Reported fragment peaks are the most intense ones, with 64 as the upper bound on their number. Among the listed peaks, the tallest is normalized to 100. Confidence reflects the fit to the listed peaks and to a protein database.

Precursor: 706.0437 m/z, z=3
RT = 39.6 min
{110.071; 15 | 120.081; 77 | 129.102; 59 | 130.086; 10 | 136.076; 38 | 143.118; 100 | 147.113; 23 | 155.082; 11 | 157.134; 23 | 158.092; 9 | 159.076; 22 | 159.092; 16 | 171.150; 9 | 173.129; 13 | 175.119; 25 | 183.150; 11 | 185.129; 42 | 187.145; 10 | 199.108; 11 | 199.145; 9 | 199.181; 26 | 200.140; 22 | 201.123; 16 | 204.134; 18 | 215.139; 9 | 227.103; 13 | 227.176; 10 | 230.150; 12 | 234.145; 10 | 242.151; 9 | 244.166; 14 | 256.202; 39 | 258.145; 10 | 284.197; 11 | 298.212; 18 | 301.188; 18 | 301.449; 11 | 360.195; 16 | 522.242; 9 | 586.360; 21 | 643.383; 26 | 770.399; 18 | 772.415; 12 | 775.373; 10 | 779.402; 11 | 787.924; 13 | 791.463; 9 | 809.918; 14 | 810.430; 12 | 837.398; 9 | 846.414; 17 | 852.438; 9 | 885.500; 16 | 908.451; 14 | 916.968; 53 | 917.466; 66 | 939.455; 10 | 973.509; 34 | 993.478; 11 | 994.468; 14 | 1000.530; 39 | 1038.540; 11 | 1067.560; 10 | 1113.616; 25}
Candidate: (+57.02)-IIEELRAQIFANSVDNAR 0.85 or anything else 0.15
PTMs: carbamidomethylation on the N-terminus
Formula: C91H150N28O30
Mass error: +0.9 ppm
Intensity explained: 39%
Organism: Equus caballus
Measured neutral mass: 2115.109 Da
Peak assignments:
{110.071; 15 = ? | 120.081; 77 = imm. F | 129.102; 59 = ? | 130.086; 10 = ? | 136.076; 38 = ? | 143.118; 100 = a1 | 147.113; 23 = ? | 155.082; 11 = ? | 157.134; 23 = ? | 158.092; 9 = y1-NH3 | 159.076; 22 = ? | 159.092; 16 = ? | 171.150; 9 = ? | 173.129; 13 = ? | 175.119; 25 = y1 | 183.150; 11 = ? | 185.129; 42 = ? | 187.145; 10 = ? | 199.108; 11 = ? | 199.145; 9 = ? | 199.181; 26 = ? | 200.140; 22 = ? | 201.123; 16 = ? | 204.134; 18 = ? | 215.139; 9 = ? | 227.103; 13 = ? | 227.176; 10 = ? | 230.150; 12 = ? | 234.145; 10 = ? | 242.151; 9 = ? | 244.166; 14 = ? | 256.202; 39 = a2 | 258.145; 10 = ? | 284.197; 11 = b2 | 298.212; 18 = ? | 301.188; 18 = ? | 301.449; 11 = ? | 360.195; 16 = y3 | 522.242; 9 = ? | 586.360; 21 = ? | 643.383; 26 = ? | 770.399; 18 = ? | 772.415; 12 = ? | 775.373; 10 = y7 | 779.402; 11 = ? | 787.924; 13 = y14++ | 791.463; 9 = ? | 809.918; 14 = ? | 810.430; 12 = ? | 837.398; 9 = ? | 846.414; 17 = y8 | 852.438; 9 = y15++ | 885.500; 16 = ? | 908.451; 14 = y16-NH3++ | 916.968; 53 = y16++ | 917.466; 66 = y16++ isotope | 939.455; 10 = ? | 973.509; 34 = y17++ | 993.478; 11 = y9 | 994.468; 14 = ? | 1000.530; 39 = ? | 1038.540; 11 = ? | 1067.560; 10 = ? | 1113.616; 25 = ?}

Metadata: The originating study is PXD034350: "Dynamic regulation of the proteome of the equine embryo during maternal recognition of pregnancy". Sample: Equus caballus. Sample conditions: material: embryo (conceptus). The peptides result from digestion with trypsin. The fragmentation method was HCD, and the measurements were made on Q Exactive HF.